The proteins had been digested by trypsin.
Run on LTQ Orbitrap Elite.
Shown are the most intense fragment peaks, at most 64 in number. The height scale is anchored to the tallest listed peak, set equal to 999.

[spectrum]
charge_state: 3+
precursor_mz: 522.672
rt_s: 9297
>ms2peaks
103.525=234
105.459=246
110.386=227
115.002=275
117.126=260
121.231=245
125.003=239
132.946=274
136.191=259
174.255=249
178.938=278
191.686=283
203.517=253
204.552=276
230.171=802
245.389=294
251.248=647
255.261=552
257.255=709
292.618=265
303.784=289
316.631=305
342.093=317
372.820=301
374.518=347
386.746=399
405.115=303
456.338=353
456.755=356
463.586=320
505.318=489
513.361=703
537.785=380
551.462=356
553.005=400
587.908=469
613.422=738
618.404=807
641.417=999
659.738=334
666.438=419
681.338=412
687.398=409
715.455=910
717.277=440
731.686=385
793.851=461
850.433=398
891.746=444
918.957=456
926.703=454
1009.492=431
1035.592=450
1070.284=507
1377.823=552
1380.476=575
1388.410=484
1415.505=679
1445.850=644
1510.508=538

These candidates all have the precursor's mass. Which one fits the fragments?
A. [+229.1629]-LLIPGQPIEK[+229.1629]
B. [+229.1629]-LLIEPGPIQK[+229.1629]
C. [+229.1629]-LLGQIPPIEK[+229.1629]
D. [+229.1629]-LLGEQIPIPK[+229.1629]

(C)
Looking at matched b and y ions, we get 4 for A, 1 for B, 6 for C and 2 for D.

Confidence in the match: 99%
Marked peaks:
641.417  b4
715.455  y4
618.404  y3
230.171  cleaved tag
613.422  a4
513.361  b3
505.318  y2
456.338  b2